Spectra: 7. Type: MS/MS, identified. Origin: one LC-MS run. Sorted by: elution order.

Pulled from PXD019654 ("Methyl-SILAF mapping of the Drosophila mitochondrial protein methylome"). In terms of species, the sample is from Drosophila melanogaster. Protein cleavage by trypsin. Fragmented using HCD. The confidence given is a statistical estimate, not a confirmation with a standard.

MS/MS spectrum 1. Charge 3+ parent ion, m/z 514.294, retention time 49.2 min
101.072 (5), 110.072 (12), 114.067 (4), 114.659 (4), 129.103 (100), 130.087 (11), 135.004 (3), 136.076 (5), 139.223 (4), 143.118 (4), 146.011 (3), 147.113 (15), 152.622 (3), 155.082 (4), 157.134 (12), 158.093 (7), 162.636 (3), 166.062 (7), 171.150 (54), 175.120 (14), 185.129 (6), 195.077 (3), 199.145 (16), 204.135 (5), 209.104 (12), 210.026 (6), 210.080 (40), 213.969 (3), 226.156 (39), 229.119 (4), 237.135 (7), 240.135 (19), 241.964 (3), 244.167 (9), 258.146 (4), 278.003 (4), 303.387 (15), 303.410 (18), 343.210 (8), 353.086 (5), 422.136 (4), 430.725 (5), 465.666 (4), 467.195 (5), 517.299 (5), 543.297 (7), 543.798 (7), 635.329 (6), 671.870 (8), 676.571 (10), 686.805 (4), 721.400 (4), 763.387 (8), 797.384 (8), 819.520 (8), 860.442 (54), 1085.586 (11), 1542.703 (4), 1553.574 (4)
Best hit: VVEKPKPGAGQQFR (prob. 99%)
Chemical formula: C69H113N21O19 | Backbone bonds with an ion: 7 of 13
Peaks accounted for:
101.072 5 imm. Q
110.072 12 n/a
114.067 4 n/a
114.659 4 n/a
129.103 100 n/a
130.087 11 n/a
135.004 3 n/a
136.076 5 n/a
139.223 4 n/a
143.118 4 n/a
146.011 3 n/a
147.113 15 n/a
152.622 3 n/a
155.082 4 n/a
157.134 12 n/a
158.093 7 y1-NH3+
162.636 3 n/a
166.062 7 n/a
171.150 54 a2+
175.120 14 y1+
185.129 6 n/a
195.077 3 n/a
199.145 16 b2+
204.135 5 n/a
209.104 12 n/a
210.026 6 n/a
210.080 40 n/a
213.969 3 n/a
226.156 39 n/a
229.119 4 n/a
237.135 7 n/a
240.135 19 n/a
241.964 3 n/a
244.167 9 n/a
258.146 4 n/a
278.003 4 n/a
303.387 15 n/a
303.410 18 n/a
343.210 8 n/a
353.086 5 n/a
422.136 4 n/a
430.725 5 y8++
465.666 4 n/a
467.195 5 n/a
517.299 5 n/a
543.297 7 y10++
543.798 7 y10++ isotope
635.329 6 y5+
671.870 8 y12++
676.571 10 n/a
686.805 4 n/a
721.400 4 y13++
763.387 8 y7+
797.384 8 n/a
819.520 8 n/a
860.442 54 y8+
1085.586 11 y10+
1542.703 4 n/a
1553.574 4 n/a

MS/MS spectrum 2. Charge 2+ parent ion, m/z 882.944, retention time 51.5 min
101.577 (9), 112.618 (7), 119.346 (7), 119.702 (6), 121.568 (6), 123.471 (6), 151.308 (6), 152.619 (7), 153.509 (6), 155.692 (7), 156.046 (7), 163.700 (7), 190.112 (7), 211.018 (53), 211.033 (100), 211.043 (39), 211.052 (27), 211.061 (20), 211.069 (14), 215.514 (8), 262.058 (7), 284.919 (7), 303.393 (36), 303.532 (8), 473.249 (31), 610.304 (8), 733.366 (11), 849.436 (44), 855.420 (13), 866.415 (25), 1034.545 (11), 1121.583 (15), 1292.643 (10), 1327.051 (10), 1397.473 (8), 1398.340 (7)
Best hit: LWSQESGKPAAHPNSR (prob. 90%)
Chemical formula: C76H117N25O24 | Backbone bonds with an ion: 6 of 15
Peaks accounted for:
101.577 9 n/a
112.618 7 n/a
119.346 7 n/a
119.702 6 n/a
121.568 6 n/a
123.471 6 n/a
151.308 6 n/a
152.619 7 n/a
153.509 6 n/a
155.692 7 n/a
156.046 7 n/a
163.700 7 n/a
190.112 7 n/a
211.018 53 n/a
211.033 100 n/a
211.043 39 n/a
211.052 27 n/a
211.061 20 n/a
211.069 14 n/a
215.514 8 n/a
262.058 7 n/a
284.919 7 n/a
303.393 36 n/a
303.532 8 n/a
473.249 31 y4+
610.304 8 y5+
733.366 11 y14++
849.436 44 y8+
855.420 13 n/a
866.415 25 n/a
1034.545 11 y10+
1121.583 15 y11+
1292.643 10 b12+
1327.051 10 n/a
1397.473 8 n/a
1398.340 7 n/a

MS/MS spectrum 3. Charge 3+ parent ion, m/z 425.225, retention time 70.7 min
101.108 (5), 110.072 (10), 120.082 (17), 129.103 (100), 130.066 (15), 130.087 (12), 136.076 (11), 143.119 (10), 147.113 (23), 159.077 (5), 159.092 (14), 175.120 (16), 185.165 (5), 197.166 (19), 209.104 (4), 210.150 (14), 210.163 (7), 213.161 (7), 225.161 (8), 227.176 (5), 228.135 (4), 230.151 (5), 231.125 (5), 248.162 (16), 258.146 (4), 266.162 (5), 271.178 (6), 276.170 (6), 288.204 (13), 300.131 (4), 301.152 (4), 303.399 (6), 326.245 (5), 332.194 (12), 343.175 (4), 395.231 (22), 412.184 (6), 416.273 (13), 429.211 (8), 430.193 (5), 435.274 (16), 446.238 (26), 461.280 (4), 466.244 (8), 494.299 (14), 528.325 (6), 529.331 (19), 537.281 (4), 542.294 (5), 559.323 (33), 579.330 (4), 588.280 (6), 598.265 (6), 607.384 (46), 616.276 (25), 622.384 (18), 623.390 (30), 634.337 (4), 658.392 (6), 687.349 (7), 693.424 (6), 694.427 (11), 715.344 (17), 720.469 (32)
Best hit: KGDEWVINGQK (prob. 99%)
Chemical formula: C56H88N16O18 | Backbone bonds with an ion: 7 of 10 | From protein: Medium-chain specific acyl-CoA dehydrogenase, mitochondrial (Mcad, Q9VSA3) | Organism: Drosophila melanogaster
Peaks accounted for:
101.108 5 a1+
110.072 10 n/a
120.082 17 n/a
129.103 100 y1-H2O+
130.066 15 n/a
130.087 12 y1-NH3+
136.076 11 n/a
143.119 10 n/a
147.113 23 y1+
159.077 5 n/a
159.092 14 imm. W
175.120 16 n/a
185.165 5 n/a
197.166 19 n/a
209.104 4 n/a
210.150 14 n/a
210.163 7 n/a
213.161 7 n/a
225.161 8 n/a
227.176 5 n/a
228.135 4 n/a
230.151 5 n/a
231.125 5 n/a
248.162 16 n/a
258.146 4 y2-NH3+
266.162 5 n/a
271.178 6 n/a
276.170 6 n/a
288.204 13 n/a
300.131 4 b5-NH3++
301.152 4 b3+
303.399 6 n/a
326.245 5 n/a
332.194 12 y3+
343.175 4 n/a
395.231 22 n/a
412.184 6 b4-H2O+
416.273 13 n/a
429.211 8 y4-NH3+
430.193 5 b4+
435.274 16 n/a
446.238 26 y4+
461.280 4 n/a
466.244 8 n/a
494.299 14 n/a
528.325 6 n/a
529.331 19 n/a
537.281 4 n/a
542.294 5 y5-NH3+
559.323 33 y5+
579.330 4 n/a
588.280 6 a5+
598.265 6 b5-H2O+
607.384 46 n/a
616.276 25 b5+
622.384 18 n/a
623.390 30 n/a
634.337 4 n/a
658.392 6 y6+
687.349 7 a6+
693.424 6 n/a
694.427 11 n/a
715.344 17 b6+
720.469 32 n/a

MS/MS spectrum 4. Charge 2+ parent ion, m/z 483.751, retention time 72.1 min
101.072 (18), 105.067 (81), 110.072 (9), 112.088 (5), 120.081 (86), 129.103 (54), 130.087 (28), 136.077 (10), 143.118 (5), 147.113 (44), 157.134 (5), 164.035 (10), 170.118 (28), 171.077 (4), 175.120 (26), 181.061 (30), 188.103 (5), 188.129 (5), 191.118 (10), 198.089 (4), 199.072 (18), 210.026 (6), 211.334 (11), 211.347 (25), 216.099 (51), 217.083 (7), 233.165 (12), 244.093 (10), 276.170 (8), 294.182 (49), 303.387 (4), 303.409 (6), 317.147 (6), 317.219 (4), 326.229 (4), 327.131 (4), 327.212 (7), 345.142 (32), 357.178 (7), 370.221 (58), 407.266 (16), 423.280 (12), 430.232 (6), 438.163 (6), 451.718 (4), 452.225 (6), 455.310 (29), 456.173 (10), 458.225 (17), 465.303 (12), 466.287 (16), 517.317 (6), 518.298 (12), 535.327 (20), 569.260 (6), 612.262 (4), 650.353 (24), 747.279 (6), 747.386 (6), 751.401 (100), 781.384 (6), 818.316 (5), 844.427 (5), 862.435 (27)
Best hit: SQTDQLFK (prob. 99%)
Chemical formula: C42H67N11O15 | Backbone bonds with an ion: 6 of 7 | From protein: [Pyruvate dehydrogenase (acetyl-transferring)] kinase, mitochondrial (Pdk, P91622) | Organism: Drosophila melanogaster
Peaks accounted for:
101.072 18 imm. Q
105.067 81 n/a
110.072 9 n/a
112.088 5 n/a
120.081 86 imm. F
129.103 54 y1-H2O+
130.087 28 y1-NH3+
136.077 10 n/a
143.118 5 n/a
147.113 44 y1+
157.134 5 n/a
164.035 10 n/a
170.118 28 n/a
171.077 4 n/a
175.120 26 n/a
181.061 30 n/a
188.103 5 a2+
188.129 5 n/a
191.118 10 n/a
198.089 4 b2-H2O+
199.072 18 b2-NH3+
210.026 6 n/a
211.334 11 n/a
211.347 25 n/a
216.099 51 b2+
217.083 7 int(TD)
233.165 12 n/a
244.093 10 int(DQ)
276.170 8 y2-H2O+
294.182 49 y2+
303.387 4 n/a
303.409 6 n/a
317.147 6 b3+
317.219 4 n/a
326.229 4 n/a
327.131 4 int(QTD-H2O)
327.212 7 n/a
345.142 32 int(QTD)
357.178 7 int(DQL)
370.221 58 n/a
407.266 16 y3+
423.280 12 n/a
430.232 6 n/a
438.163 6 n/a
451.718 4 n/a
452.225 6 n/a
455.310 29 n/a
456.173 10 n/a
458.225 17 int(TDQL)
465.303 12 n/a
466.287 16 n/a
517.317 6 y4-H2O+
518.298 12 y4-NH3+
535.327 20 y4+
569.260 6 n/a
612.262 4 n/a
650.353 24 y5+
747.279 6 n/a
747.386 6 n/a
751.401 100 y6+
781.384 6 n/a
818.316 5 n/a
844.427 5 n/a
862.435 27 y7-NH3+

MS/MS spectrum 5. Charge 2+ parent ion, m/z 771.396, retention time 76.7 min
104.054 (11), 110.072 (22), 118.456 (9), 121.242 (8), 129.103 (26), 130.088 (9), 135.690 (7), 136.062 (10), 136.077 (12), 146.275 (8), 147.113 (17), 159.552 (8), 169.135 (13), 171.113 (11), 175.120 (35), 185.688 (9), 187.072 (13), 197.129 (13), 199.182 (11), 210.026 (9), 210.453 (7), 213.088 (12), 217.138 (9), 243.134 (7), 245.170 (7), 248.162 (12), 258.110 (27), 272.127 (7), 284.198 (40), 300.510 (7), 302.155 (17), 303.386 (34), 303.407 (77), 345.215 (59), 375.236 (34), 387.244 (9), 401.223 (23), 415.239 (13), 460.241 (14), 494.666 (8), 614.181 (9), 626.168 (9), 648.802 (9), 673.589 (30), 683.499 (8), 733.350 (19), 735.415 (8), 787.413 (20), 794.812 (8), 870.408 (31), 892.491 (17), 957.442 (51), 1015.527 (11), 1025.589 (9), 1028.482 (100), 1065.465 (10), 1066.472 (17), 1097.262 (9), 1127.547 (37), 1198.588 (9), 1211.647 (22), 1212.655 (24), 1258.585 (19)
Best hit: IGIMVASHNEDTVR (prob. 99%)
Chemical formula: C64H108N20O22S | Backbone bonds with an ion: 9 of 13 | From protein: Proline dehydrogenase 1, mitochondrial (slgA, Q04499) | Organism: Drosophila melanogaster
Peaks accounted for:
104.054 11 imm. M
110.072 22 imm. H
118.456 9 n/a
121.242 8 n/a
129.103 26 n/a
130.088 9 n/a
135.690 7 n/a
136.062 10 n/a
136.077 12 n/a
146.275 8 n/a
147.113 17 n/a
159.552 8 n/a
169.135 13 n/a
171.113 11 b2+
175.120 35 y1+
185.688 9 n/a
187.072 13 n/a
197.129 13 n/a
199.182 11 n/a
210.026 9 n/a
210.453 7 n/a
213.088 12 n/a
217.138 9 n/a
243.134 7 n/a
245.170 7 n/a
248.162 12 n/a
258.110 27 n/a
272.127 7 n/a
284.198 40 b3+
300.510 7 n/a
302.155 17 int(GIM)
303.386 34 n/a
303.407 77 n/a
345.215 59 n/a
375.236 34 y3+
387.244 9 a4+
401.223 23 int(GIMV)
415.239 13 b4+
460.241 14 n/a
494.666 8 n/a
614.181 9 n/a
626.168 9 n/a
648.802 9 n/a
673.589 30 n/a
683.499 8 n/a
733.350 19 y6+
735.415 8 n/a
787.413 20 n/a
794.812 8 n/a
870.408 31 y7+
892.491 17 n/a
957.442 51 y8+
1015.527 11 n/a
1025.589 9 n/a
1028.482 100 y9+
1065.465 10 n/a
1066.472 17 n/a
1097.262 9 n/a
1127.547 37 y10+
1198.588 9 n/a
1211.647 22 n/a
1212.655 24 n/a
1258.585 19 y11+

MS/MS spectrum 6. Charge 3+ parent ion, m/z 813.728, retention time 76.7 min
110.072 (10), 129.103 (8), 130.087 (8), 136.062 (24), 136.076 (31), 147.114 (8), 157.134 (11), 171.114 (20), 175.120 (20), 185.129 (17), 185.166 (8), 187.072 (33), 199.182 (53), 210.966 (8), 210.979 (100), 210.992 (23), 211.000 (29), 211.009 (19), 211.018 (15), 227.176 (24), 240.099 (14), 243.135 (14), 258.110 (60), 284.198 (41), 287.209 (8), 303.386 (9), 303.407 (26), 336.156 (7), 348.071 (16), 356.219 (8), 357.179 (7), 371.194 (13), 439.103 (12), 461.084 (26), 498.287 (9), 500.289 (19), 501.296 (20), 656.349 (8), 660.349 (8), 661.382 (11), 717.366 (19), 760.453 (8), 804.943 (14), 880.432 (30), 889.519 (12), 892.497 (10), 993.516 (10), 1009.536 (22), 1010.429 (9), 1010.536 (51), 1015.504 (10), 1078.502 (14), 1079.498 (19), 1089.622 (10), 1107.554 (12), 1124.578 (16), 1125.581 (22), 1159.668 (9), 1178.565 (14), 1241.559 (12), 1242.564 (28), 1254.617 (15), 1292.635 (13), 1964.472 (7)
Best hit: LLEQQDEYQGQNIYGNQKDR (prob. 90%)
Chemical formula: C103H159N31O38 | Backbone bonds with an ion: 9 of 19 | From protein: Fat-body protein 1 (Fbp1, Q04691) | Organism: Drosophila melanogaster
Peaks accounted for:
110.072 10 n/a
129.103 8 n/a
130.087 8 n/a
136.062 24 n/a
136.076 31 imm. Y
147.114 8 n/a
157.134 11 n/a
171.114 20 n/a
175.120 20 y1+
185.129 17 n/a
185.166 8 n/a
187.072 33 n/a
199.182 53 a2+
210.966 8 n/a
210.979 100 n/a
210.992 23 n/a
211.000 29 n/a
211.009 19 n/a
211.018 15 n/a
227.176 24 b2+
240.099 14 n/a
243.135 14 n/a
258.110 60 n/a
284.198 41 n/a
287.209 8 n/a
303.386 9 n/a
303.407 26 n/a
336.156 7 n/a
348.071 16 n/a
356.219 8 b3+
357.179 7 n/a
371.194 13 n/a
439.103 12 n/a
461.084 26 n/a
498.287 9 n/a
500.289 19 n/a
501.296 20 n/a
656.349 8 n/a
660.349 8 y5+
661.382 11 n/a
717.366 19 y6+
760.453 8 n/a
804.943 14 n/a
880.432 30 y7+
889.519 12 n/a
892.497 10 n/a
993.516 10 y8+
1009.536 22 n/a
1010.429 9 n/a
1010.536 51 n/a
1015.504 10 n/a
1078.502 14 n/a
1079.498 19 n/a
1089.622 10 n/a
1107.554 12 y9+
1124.578 16 n/a
1125.581 22 n/a
1159.668 9 n/a
1178.565 14 n/a
1241.559 12 n/a
1242.564 28 n/a
1254.617 15 n/a
1292.635 13 y11+
1964.472 7 n/a

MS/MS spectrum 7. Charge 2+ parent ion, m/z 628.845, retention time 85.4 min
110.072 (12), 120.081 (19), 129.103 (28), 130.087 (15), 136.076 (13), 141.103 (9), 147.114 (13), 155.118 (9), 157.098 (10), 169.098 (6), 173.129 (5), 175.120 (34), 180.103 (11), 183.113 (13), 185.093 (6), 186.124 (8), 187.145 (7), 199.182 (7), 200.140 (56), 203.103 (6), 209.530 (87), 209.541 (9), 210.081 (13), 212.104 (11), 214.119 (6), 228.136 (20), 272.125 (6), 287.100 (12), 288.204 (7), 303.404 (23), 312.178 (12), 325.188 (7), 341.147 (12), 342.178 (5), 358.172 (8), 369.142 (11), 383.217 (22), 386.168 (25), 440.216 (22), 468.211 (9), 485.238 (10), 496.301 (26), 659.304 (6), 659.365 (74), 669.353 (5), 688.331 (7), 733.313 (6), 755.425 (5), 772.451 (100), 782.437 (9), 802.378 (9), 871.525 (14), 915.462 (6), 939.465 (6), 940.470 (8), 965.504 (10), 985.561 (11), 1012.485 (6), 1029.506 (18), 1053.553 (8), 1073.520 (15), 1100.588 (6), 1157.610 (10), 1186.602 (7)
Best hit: VGDNVLYLAHR (prob. 99%)
Chemical formula: C56H89N17O16 | Backbone bonds with an ion: 10 of 10
Peaks accounted for:
110.072 12 imm. H
120.081 19 n/a
129.103 28 a2+
130.087 15 n/a
136.076 13 imm. Y
141.103 9 n/a
147.114 13 n/a
155.118 9 n/a
157.098 10 b2+
169.098 6 n/a
173.129 5 n/a
175.120 34 y1+
180.103 11 n/a
183.113 13 n/a
185.093 6 n/a
186.124 8 int(NV-CO)
187.145 7 n/a
199.182 7 n/a
200.140 56 n/a
203.103 6 n/a
209.530 87 n/a
209.541 9 n/a
210.081 13 n/a
212.104 11 n/a
214.119 6 int(NV)
228.136 20 n/a
272.125 6 b3+
287.100 12 int(GDN)
288.204 7 n/a
303.404 23 n/a
312.178 12 y2+
325.188 7 n/a
341.147 12 n/a
342.178 5 n/a
358.172 8 a4+
369.142 11 b4-NH3+
383.217 22 y3+
386.168 25 b4+
440.216 22 n/a
468.211 9 b5-NH3+
485.238 10 b5+
496.301 26 y4+
659.304 6 n/a
659.365 74 y5+
669.353 5 n/a
688.331 7 n/a
733.313 6 n/a
755.425 5 y6-NH3+
772.451 100 y6+
782.437 9 n/a
802.378 9 n/a
871.525 14 y7+
915.462 6 n/a
939.465 6 n/a
940.470 8 n/a
965.504 10 n/a
985.561 11 y8+
1012.485 6 n/a
1029.506 18 n/a
1053.553 8 n/a
1073.520 15 n/a
1100.588 6 y9+
1157.610 10 y10+
1186.602 7 n/a